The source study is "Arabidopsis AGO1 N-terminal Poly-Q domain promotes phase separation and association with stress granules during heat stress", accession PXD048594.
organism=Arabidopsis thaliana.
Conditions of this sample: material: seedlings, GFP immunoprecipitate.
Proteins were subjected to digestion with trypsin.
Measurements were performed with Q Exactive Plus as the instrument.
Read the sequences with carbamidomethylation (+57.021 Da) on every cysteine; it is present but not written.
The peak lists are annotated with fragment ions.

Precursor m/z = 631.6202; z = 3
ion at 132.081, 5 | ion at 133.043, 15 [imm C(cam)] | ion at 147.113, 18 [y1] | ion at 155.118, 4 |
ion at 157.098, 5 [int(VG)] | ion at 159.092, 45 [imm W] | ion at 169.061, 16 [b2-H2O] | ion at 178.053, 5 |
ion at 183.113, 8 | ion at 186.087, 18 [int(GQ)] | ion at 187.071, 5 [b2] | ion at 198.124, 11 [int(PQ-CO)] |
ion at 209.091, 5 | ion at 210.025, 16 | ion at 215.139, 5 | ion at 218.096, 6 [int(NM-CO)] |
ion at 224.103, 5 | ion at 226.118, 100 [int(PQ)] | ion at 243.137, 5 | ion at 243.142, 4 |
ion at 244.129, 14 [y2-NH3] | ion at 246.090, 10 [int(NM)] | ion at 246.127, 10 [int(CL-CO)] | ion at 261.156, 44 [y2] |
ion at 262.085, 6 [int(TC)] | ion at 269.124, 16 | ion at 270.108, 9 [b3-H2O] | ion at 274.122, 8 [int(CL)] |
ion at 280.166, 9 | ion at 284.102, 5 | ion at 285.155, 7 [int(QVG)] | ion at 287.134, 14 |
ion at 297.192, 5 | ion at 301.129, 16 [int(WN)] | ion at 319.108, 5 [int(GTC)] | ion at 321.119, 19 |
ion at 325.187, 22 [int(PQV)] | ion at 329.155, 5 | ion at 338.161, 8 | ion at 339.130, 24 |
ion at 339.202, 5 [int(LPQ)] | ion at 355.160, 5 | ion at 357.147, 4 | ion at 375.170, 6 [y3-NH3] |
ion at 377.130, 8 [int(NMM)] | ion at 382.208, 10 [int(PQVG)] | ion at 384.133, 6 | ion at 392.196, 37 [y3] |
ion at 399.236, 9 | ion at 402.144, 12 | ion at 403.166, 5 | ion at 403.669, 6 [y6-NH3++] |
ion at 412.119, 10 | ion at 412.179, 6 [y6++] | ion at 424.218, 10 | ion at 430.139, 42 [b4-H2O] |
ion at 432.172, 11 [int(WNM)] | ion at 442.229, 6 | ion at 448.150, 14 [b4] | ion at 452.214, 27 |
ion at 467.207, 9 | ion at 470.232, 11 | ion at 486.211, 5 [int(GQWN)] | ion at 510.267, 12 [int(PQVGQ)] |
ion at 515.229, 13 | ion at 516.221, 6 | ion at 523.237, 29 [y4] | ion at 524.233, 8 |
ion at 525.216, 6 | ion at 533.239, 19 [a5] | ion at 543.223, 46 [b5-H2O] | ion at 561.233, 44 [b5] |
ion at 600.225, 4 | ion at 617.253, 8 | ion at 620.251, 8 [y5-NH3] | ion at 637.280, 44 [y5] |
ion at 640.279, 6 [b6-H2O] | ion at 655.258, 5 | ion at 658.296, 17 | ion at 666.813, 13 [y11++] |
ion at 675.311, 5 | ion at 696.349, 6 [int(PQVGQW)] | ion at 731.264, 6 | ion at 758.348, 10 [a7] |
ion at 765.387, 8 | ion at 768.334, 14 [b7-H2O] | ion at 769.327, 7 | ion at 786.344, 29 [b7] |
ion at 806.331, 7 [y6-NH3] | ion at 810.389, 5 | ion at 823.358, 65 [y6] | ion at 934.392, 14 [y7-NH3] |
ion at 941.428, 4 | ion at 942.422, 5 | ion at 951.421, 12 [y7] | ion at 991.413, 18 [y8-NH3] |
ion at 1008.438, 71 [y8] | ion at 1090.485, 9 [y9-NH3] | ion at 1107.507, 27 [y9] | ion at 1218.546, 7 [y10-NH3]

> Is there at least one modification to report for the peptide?
No modifications to list.

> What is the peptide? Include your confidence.
EGTCLPQVGQWNMMNK
Match probability: 99%
Lower-ranked matches: n/a

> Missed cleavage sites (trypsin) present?
There are none.

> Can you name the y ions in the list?
y1, y2, y3, y4, y5, y6, y7, y8, y9 and y11.

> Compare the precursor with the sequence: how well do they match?
Calc. m/z 631.6199, error +0.5 ppm.